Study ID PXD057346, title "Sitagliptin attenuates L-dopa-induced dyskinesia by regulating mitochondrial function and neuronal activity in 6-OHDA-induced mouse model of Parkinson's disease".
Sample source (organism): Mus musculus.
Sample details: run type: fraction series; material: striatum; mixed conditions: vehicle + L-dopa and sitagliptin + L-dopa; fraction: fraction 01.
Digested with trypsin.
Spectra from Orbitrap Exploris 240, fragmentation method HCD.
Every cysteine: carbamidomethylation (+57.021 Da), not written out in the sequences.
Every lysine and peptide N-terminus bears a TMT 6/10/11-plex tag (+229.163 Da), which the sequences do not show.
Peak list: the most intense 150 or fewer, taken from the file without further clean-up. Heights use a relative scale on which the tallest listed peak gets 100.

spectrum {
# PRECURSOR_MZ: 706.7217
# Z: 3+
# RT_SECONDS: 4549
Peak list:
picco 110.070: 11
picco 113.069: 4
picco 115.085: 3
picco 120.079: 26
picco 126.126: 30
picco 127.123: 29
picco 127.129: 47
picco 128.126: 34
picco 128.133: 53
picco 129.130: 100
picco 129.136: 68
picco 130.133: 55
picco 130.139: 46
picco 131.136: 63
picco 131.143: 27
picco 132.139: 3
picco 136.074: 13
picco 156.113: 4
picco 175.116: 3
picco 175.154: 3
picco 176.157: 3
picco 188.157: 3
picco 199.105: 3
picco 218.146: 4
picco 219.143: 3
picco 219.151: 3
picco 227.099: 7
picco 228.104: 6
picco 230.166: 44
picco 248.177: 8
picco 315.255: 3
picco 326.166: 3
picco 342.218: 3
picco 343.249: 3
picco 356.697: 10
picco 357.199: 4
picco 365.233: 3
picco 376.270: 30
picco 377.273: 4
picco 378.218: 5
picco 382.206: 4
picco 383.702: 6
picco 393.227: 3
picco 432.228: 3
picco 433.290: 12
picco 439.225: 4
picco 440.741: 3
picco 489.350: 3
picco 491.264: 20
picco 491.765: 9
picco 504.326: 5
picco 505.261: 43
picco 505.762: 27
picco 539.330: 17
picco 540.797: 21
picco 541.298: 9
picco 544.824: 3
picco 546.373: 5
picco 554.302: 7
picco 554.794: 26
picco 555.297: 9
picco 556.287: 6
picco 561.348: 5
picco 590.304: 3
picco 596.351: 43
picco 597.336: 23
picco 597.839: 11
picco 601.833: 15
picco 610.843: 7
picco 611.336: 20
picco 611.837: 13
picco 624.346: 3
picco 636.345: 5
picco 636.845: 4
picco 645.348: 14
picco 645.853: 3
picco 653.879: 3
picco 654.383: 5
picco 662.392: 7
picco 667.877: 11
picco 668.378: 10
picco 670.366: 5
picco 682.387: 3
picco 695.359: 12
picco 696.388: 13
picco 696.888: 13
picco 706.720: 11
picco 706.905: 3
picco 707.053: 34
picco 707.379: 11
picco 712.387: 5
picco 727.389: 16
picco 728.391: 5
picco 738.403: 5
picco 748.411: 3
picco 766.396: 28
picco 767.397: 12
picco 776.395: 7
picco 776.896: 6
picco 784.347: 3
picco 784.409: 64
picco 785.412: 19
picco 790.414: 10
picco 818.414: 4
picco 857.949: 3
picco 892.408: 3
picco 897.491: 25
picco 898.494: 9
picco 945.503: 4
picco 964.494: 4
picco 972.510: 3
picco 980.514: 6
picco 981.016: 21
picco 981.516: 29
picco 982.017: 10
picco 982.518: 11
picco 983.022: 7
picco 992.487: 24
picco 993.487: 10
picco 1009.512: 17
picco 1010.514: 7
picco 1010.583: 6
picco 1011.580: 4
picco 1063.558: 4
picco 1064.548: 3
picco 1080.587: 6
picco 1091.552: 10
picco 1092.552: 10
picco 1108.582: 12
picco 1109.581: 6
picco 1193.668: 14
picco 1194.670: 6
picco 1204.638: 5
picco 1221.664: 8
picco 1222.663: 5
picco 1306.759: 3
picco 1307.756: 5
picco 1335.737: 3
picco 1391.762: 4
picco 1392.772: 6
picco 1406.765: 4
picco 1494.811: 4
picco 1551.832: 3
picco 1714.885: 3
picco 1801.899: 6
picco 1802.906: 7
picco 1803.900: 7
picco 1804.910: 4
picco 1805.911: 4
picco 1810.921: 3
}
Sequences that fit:
* YYRAPEVILGMGYK: firm
Modifications: only the fixed ones; Elemental formula: C94[13C]8H158N20[15N]2O24S; Precursor mass error: -14.9 ppm; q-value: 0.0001
Identified fragments: reporter 126.126; reporter 127.123; reporter 127.129; reporter 128.126; reporter 128.133; reporter 129.130; reporter 129.136; reporter 130.133; reporter 130.139; reporter 131.136; reporter 131.143; reporter M+1 132.139; imm Y 136.074; internal-PE-CO 199.105; internal-PE 227.099; whole tag 230.166; internal-PEV 326.166; b3++ 356.697; b3++ M+1 357.199; a1+ 365.233; y1+ 376.270; y1+ M+1 377.273; b4-NH3++ 383.702; b1+ 393.227; b5-NH3++ 432.228; b5++ 440.741; b6++ 505.261; b6++ M+1 505.762; y2+ 539.330; b7++ 554.794; b7++ M+1 555.297; b2+ 556.287; y3+ 596.351; y9-H2O++ 610.843; b8++ 611.336; b8++ M+1 611.837; b9++ 667.877; b9++ M+1 668.378; b3-NH3+ 695.359; b10++ 696.388; b10++ M+1 696.888; precursor+++ 706.720; b3+ 712.387; y4+ 727.389; y4+ M+1 728.391; b4-NH3+ 766.396; b4-NH3+ M+1 767.397; y5+ 784.409; y5+ M+1 785.412; b12++ 790.414; y6+ 897.491; y6+ M+1 898.494; a6+ 981.516; a6+ M+1 982.518; b6-NH3+ 992.487; b6-NH3+ M+1 993.487; b6+ 1009.512; b6+ M+1 1010.514; y7+ 1010.583; y7+ M+1 1011.580; a7+ 1080.587; b7-NH3+ 1091.552; b7-NH3+ M+1 1092.552; b7+ 1108.582; b7+ M+1 1109.581; a8+ 1193.668; a8+ M+1 1194.670; b8-NH3+ 1204.638; b8+ 1221.664; b8+ M+1 1222.663; y10+ 1335.737; b10+ 1391.762; b10+ M+1 1392.772; y11+ 1406.765